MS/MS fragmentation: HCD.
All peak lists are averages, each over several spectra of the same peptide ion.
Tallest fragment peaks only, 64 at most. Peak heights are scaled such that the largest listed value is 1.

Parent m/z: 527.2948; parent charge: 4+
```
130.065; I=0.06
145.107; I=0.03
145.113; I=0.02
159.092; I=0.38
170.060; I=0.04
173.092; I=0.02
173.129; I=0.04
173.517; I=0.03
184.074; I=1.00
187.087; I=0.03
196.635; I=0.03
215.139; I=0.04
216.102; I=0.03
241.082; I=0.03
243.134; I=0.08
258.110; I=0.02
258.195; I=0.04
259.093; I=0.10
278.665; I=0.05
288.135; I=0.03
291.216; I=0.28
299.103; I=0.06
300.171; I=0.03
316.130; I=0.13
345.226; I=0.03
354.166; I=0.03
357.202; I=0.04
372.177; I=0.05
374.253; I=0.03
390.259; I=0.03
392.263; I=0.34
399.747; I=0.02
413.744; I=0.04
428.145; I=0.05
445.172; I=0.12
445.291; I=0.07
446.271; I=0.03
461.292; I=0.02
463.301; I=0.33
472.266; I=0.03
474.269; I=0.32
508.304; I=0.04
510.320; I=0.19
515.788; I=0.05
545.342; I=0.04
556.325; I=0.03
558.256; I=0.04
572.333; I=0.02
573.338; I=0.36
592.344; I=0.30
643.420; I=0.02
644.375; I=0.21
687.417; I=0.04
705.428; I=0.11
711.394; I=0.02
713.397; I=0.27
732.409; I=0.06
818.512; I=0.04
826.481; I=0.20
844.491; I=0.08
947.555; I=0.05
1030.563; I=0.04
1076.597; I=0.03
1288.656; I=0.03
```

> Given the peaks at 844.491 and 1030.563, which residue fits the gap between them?
A residue mass of 186.079, that of tryptophan (W), matches the observed gap of 186.072.

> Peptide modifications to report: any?
Yes, this peptide has an iTRAQ 4-plex tag on the N-terminus and an iTRAQ 4-plex tag on K16.

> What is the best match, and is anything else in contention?
[+144.1021]-LSEVASLWEELLEATK[+144.1021]
Estimated probability: 99%

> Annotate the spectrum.
| m/z | ion |
|---|---|
| 291.22 | y1 |
| 392.26 | y2 |
| 196.64 | y2^2 |
| 463.30 | y3 |
| 592.34 | y4 |
| 705.43 | y5 |
| 818.51 | y6 |
| 947.56 | y7 |
| 1076.60 | y8 |
| 258.20 | b1 |
| 345.23 | b2 |
| 474.27 | b3 |
| 573.34 | b4 |
| 644.38 | b5 |
| 844.49 | b7 |
| 1030.56 | b8 |
| 1288.66 | b10 |
| 374.25 | y2-18 |
| 445.29 | y3-18 |
| 687.42 | y5-18 |
| 713.40 | b6-18 |
| 826.48 | b7-18 |
| 446.27 | a3 |
| 545.34 | a4 |
| 173.09 | internal-AT |
| 215.14 | internal-EL-28 |
| 241.08 | internal-EE-18 |
| 243.13 | internal-EL |
| 259.09 | internal-EE |
| 288.14 | internal-WE-28 |
| 300.17 | internal-LW |
| 316.13 | internal-WE |
| 354.17 | internal-EEL-18 |
| 372.18 | internal-EEL |
| 445.17 | internal-WEE |
| 558.26 | internal-LWEE |
| 159.09 | immonium W |
| 145.11 | whole tag |

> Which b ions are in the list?
b1, b2, b3, b4, b5, b7, b8 and b10.

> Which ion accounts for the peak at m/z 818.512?
You are looking at y6 at m/z 818.512, which corresponds to the last 6 residues (LLEATK), charge 1+.

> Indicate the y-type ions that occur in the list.
y1, y2, y3, y4, y5, y6, y7 and y8.